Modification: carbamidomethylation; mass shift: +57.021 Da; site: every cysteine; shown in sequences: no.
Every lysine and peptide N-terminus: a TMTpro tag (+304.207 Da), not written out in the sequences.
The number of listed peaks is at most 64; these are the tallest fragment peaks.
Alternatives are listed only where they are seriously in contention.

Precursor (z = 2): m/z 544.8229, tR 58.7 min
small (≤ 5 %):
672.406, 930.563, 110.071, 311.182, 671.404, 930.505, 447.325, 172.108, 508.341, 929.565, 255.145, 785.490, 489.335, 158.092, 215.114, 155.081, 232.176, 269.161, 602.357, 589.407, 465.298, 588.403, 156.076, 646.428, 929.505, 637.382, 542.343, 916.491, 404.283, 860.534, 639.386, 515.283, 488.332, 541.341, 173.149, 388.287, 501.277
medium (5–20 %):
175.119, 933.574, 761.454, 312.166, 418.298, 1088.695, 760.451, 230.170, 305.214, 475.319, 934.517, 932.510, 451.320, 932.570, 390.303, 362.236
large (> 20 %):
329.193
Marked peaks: 175.119 -> y1 | 329.193 -> y3 | 362.236 -> b1 | 475.319 -> b2 | 588.403 -> b3 | 760.451 -> b5 | 158.092 -> y1-NH3 | 215.114 -> y2-NH3 | 311.182 -> y3-H2O | 312.166 -> y3-NH3 | 447.325 -> a2 | 155.081 -> int(PG) | 305.214 -> intact tag
Likeliest peptide: GILGDPGR (fairly confident, 95%)
Calculated monoisotopic mass: 1087.6310 Da; Precursor mass error: +0.2 ppm; Explained intensity: 54%; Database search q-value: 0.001; Protein match: Collagen alpha-2(IX) chain (Col9a2, Q07643); Species: Mus musculus; Observed mass: 1087.631 Da; Residues whose order the peaks leave open: G4-D5, P6-G7

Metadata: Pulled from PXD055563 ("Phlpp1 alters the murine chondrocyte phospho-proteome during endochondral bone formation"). The sample was sourced from Mus musculus. Conditions of this sample: material: chondrocytes; extract: total protein (unenriched); fraction: 05. The digestion used trypsin. The mass spectrometer used for acquisition was Orbitrap Fusion Lumos.